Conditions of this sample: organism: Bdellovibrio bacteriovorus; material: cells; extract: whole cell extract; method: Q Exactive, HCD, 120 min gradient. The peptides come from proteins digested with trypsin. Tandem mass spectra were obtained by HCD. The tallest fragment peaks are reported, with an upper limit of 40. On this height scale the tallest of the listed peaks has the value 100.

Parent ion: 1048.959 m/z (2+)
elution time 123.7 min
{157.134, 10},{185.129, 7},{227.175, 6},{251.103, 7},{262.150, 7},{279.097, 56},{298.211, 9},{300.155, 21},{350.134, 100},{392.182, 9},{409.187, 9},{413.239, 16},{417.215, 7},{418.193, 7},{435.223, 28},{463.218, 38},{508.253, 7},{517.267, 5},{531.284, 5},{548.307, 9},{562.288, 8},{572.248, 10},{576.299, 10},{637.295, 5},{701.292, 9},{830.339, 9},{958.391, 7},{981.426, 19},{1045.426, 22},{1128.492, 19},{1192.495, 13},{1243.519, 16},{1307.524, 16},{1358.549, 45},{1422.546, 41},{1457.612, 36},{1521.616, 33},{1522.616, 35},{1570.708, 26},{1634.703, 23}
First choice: YDAILVDDFSQEEYM[+15.9949]SR (99%)
Formula: C91H133N21O34S
Theoretical neutral mass: 2095.9045 Da
Intensity explained: 95%
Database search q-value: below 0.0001
Source protein: Acyl-coenzyme A dehydrogenase (B9G79_08260, A0A1Z3N7Y6)
Observed mass: 2095.903 Da
Residues the ladder does not order: Y1-D2, S16-R17
Peaks accounted for: 157.13 is AI-CO internal; 185.13 is AI internal; 227.18 is IL internal; 251.10 is a(2); 262.15 is y(2); 279.10 is b(2); 298.21 is AIL internal; 300.16 is DAI internal; 350.13 is b(3); 409.19 is y(3); 413.24 is DAIL internal; 435.22 is a(4); 463.22 is b(4); 508.25 is y(4)-CH4SO; 548.31 is a(5); 572.25 is y(4); 576.30 is b(5); 637.30 is y(5)-CH4SO; 701.29 is y(5); 830.34 is y(6); 958.39 is y(7); 981.43 is y(8)-CH4SO; 1045.43 is y(8); 1128.49 is y(9)-CH4SO; 1192.50 is y(9); 1243.52 is y(10)-CH4SO; 1307.52 is y(10); 1358.55 is y(11)-CH4SO; 1422.55 is y(11); 1457.61 is y(12)-CH4SO; 1521.62 is y(12); 1522.62 is y(12) 13C; 1570.71 is y(13)-CH4SO; 1634.70 is y(13)